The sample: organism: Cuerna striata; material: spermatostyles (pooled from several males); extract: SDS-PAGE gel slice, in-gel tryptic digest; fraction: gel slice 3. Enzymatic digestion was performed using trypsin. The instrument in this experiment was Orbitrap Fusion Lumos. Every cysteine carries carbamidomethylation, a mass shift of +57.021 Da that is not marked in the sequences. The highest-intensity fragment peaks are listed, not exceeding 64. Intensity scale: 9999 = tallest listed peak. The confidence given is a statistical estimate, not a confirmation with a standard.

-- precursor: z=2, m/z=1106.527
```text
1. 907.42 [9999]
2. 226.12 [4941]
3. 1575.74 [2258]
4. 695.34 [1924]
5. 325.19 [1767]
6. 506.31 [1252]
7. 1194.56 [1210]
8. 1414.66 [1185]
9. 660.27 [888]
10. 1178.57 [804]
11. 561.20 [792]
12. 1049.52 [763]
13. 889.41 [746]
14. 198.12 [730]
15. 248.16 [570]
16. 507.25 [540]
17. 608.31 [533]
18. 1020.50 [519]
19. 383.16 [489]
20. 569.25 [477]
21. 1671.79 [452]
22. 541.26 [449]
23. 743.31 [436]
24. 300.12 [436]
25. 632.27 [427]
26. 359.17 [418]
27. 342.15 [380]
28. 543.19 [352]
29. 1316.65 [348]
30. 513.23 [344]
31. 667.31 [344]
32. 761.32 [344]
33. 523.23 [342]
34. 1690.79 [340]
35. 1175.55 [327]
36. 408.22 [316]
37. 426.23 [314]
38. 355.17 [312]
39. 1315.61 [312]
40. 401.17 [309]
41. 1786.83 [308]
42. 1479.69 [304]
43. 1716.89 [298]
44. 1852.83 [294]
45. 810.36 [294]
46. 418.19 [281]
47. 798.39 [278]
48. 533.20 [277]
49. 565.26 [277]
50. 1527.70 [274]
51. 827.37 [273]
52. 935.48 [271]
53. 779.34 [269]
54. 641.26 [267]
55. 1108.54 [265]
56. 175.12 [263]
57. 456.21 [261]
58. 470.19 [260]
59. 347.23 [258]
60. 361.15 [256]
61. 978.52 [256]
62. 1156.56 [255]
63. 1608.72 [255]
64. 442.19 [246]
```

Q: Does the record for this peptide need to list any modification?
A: Modified: yes (deamidation on N5).

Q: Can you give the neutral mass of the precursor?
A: 2211.039 Da. Working: subtract the proton mass 1.00728 from the m/z, then multiply by 2.

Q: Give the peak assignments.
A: 248.16 y2, 347.23 y3, 608.31 y5, 695.34 y6, 810.36 y7, 907.42 y8, 1020.50 y9, 1194.56 y11, 1414.66 y13, 1671.79 y16, 1786.83 y17, 226.12 b2, 325.19 b3, 426.23 b4, 541.26 b5, 798.39 b8, 889.41 y8-18, 408.22 b4-18, 667.31 b7-18, 198.12 a2, 300.12 int(PDS), 361.15 int(TCV), 401.17 int(PDST), 561.20 int(PDSTC), 660.27 int(PDSTCV)

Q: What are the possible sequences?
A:
1. PQVTN(deam)GSLGYSSIPDSTCVTK 0.99

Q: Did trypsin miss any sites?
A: Zero.

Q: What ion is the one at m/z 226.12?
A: What appears at m/z 226.12 is b2, namely the first 2 residues (PQ), charge 1+.

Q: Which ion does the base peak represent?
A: Peak m/z 907.42 -> y8: the last 8 residues (PDSTCVTK), charge 1+.

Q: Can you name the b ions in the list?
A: b2, b3, b4, b5 and b8.